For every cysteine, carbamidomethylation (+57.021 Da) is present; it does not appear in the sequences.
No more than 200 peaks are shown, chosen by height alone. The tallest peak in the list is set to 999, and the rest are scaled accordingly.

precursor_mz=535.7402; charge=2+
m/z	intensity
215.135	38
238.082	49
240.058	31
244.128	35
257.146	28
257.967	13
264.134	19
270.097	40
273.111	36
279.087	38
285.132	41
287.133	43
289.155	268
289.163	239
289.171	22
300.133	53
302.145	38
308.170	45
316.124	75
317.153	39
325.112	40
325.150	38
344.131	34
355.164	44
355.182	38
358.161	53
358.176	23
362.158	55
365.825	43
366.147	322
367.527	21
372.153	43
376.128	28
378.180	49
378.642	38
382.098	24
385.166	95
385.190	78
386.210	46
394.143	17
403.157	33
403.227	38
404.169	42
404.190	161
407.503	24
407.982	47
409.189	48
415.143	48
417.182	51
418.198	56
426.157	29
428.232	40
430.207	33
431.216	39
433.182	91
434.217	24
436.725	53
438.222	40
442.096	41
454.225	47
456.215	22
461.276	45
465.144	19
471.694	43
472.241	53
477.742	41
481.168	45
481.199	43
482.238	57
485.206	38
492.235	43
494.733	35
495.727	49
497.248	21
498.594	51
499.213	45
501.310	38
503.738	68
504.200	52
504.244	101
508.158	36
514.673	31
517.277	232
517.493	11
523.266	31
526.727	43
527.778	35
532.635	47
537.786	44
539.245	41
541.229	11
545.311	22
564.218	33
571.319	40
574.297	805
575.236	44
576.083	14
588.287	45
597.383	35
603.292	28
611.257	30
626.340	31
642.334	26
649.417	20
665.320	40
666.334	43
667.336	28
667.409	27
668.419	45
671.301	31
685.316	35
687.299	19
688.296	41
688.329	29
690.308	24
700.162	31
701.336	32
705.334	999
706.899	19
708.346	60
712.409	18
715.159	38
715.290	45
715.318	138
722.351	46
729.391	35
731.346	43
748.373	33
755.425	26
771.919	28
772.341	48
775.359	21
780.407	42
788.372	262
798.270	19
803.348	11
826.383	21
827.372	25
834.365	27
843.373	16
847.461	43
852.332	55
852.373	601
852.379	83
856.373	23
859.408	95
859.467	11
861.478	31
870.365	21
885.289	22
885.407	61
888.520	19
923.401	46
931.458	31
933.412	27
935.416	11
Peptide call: FAM[+15.9949]MGLDGGR 99%
Calculated mass: 1069.4685 Da | Bond coverage: 7 of 9 | Source protein: Acyl-CoA dehydrogenase, short-chain specific (CCNA_01412, A0A0H3C6G8) | Protein positions: 234-243 | Stretches of unproven order: G8-R10
Peak labels: 279.087 (internal M[+15.9949]M); 289.163 (y3+); 366.147 (b3+); 404.190 (y4+); 417.182 (internal MGLD); 517.277 (y5+); 574.297 (y6+); 705.334 (y7+); 788.372 (y8-CH4SO+); 834.365 (y8-H2O+); 852.373 (y8+); 859.408 (y9-CH4SO+); 923.401 (y9+)

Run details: This one is from Caulobacter vibrioides NA1000. Recorded for this sample: strain: NA1000; material: whole cells. Protease for the digest: trypsin. Instrument of acquisition: timsTOF Pro.